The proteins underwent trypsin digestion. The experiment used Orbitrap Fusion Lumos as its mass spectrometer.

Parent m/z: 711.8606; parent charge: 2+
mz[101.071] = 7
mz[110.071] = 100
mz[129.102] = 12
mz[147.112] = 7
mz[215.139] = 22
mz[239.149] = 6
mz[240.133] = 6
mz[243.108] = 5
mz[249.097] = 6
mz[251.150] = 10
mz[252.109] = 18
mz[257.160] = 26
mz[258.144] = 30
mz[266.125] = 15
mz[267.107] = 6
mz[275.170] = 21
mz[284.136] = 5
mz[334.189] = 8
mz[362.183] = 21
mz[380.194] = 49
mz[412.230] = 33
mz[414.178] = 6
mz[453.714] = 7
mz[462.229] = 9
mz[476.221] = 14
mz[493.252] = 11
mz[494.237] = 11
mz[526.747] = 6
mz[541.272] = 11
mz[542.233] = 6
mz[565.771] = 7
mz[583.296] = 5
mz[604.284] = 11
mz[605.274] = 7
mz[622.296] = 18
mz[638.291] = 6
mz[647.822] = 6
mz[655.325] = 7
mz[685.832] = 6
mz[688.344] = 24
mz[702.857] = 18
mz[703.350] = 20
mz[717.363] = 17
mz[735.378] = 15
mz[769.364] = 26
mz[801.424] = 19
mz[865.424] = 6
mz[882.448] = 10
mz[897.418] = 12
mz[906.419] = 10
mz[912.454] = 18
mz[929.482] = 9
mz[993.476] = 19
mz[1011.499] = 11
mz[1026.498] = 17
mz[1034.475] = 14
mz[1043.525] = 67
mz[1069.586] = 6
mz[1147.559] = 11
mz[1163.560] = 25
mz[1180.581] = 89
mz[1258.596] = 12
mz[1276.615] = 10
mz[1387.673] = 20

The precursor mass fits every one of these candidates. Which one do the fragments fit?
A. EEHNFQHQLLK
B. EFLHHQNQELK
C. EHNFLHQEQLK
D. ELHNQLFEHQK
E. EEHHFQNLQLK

(D)
Matched b and y fragment ions: 2 for A, 5 for B, 5 for C, 16 for D and 2 for E.

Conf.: 99%
Ions assigned: 147.112: y1 +K, 275.170: y2 +Q, 412.230: y3 +H, 541.272: y4 +E, 688.344: y5 +F, 801.424: y6 +L, 929.482: y7 +Q, 1043.525: y8 +N, 1180.581: y9 +H, 380.194: b3 +ELH, 494.237: b4 +N, 622.296: b5 +Q, 735.378: b6 +L, 882.448: b7 +F, 1011.499: b8 +E, 1276.615: b10 +HQ, 129.102: y1-H2O, 257.160: y2-H2O, 258.144: y2-NH3, 912.454: y7-NH3, 1026.498: y8-NH3, 1163.560: y9-NH3, 362.183: b3-H2O, 476.221: b4-H2O, 604.284: b5-H2O, 605.274: b5-NH3, 717.363: b6-H2O, 865.424: b7-NH3, 993.476: b8-H2O, 565.771: b9-H2O^2+, 1258.596: b10-H2O, 215.139: a2, 702.857: precursor-H2O^2+, 703.350: precursor-NH3^2+, 243.108: internal NQ, 249.097: internal EH-H2O, 251.150: internal LH, 252.109: internal HN, 266.125: internal HQ, 267.107: internal EH, 414.178: internal FEH, 493.252: internal LHNQ, 542.233: internal FEHQ, 101.071: Imm-Q, 110.071: Imm-H